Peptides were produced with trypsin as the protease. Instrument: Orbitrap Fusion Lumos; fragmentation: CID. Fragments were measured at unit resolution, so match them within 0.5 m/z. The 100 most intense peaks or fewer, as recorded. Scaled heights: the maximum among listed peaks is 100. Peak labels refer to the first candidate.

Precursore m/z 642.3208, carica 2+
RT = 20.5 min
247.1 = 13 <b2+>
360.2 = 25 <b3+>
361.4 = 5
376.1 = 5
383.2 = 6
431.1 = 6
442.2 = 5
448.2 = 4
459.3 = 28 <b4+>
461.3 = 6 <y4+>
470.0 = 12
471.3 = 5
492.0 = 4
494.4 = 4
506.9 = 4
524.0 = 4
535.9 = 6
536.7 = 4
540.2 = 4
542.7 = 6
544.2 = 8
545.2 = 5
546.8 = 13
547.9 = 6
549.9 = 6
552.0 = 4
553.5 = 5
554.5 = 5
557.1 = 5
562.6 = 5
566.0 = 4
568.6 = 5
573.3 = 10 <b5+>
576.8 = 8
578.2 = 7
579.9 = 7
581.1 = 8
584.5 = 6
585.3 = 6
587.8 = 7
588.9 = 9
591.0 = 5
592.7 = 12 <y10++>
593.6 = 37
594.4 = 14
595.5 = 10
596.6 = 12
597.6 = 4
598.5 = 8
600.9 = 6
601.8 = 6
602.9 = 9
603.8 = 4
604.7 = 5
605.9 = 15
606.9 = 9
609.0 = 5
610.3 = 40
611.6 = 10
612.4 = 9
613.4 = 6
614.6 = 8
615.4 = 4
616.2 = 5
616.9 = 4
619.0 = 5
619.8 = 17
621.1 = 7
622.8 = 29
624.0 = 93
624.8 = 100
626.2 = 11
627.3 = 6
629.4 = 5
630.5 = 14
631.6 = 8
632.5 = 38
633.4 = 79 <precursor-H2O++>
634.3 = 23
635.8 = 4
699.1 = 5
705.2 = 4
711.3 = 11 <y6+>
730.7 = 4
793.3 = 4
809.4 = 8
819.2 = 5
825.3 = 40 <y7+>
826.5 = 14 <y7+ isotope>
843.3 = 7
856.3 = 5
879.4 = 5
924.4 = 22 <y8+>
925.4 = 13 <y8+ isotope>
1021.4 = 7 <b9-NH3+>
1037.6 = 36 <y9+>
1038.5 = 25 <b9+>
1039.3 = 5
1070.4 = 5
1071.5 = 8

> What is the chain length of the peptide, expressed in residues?
Residue count: 11.

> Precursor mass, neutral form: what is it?
In daltons, 1282.627, from (m/z − 1.00728) × 2.

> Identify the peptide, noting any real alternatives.
1. VM[Oxidation]LVNSM[Dioxidation]NTVK | 0.90